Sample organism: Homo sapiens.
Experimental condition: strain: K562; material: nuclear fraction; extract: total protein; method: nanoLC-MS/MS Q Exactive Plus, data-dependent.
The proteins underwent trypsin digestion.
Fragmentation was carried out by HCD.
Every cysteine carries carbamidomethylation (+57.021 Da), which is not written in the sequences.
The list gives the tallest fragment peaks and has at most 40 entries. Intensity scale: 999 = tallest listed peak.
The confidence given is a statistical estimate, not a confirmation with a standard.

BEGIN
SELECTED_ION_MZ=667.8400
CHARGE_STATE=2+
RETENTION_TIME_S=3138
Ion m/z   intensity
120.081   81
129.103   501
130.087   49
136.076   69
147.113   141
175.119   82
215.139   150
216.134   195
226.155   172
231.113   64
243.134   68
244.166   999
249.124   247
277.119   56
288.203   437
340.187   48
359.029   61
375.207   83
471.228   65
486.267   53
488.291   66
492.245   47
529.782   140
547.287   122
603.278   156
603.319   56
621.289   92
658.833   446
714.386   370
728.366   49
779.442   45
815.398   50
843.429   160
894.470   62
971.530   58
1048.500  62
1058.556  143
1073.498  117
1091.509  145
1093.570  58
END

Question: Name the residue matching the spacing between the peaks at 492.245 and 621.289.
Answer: Observed 129.044, residue mass 129.043, matched to glutamate (E).

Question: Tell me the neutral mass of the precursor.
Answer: Take the m/z, subtract 1.00728, multiply what remains by 2, and you get 1333.665 Da.

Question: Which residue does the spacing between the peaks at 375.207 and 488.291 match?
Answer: Delta = 113.084; match: leucine or isoleucine (L/I) (residue mass 113.084).

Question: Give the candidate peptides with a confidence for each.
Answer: EFSKEPELMPK
ID confidence: near certain, 99%
Also possible: none found

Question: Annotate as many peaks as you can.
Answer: y1 +K 147.113 | y2 +P 244.166 | y3 +M 375.207 | y4 +L 488.291 | y6 +PE 714.386 | y7 +E 843.429 | y8 +K 971.530 | y8++ 486.267 | y9 +S 1058.556 | y9++ 529.782 | y10++ +F 603.319 | b2 +EF 277.119 | b4 +SK 492.245 | b5 +E 621.289 | b9 1091.509 | y1-H2O 129.103 | y1-NH3 130.087 | y2-H2O 226.155 | b5-H2O 603.278 | b9-H2O 1073.498 | a2 249.124 | prec-H2O++ 658.833 | EL-CO internal 215.139 | SK internal 216.134 | EL internal 243.134 | PEL internal 340.187 | PELM internal 471.228 | imm F 120.081

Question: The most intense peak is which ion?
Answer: The ion y2 gives the peak at m/z 244.166; it corresponds to the last 2 residues (PK), charge 1+.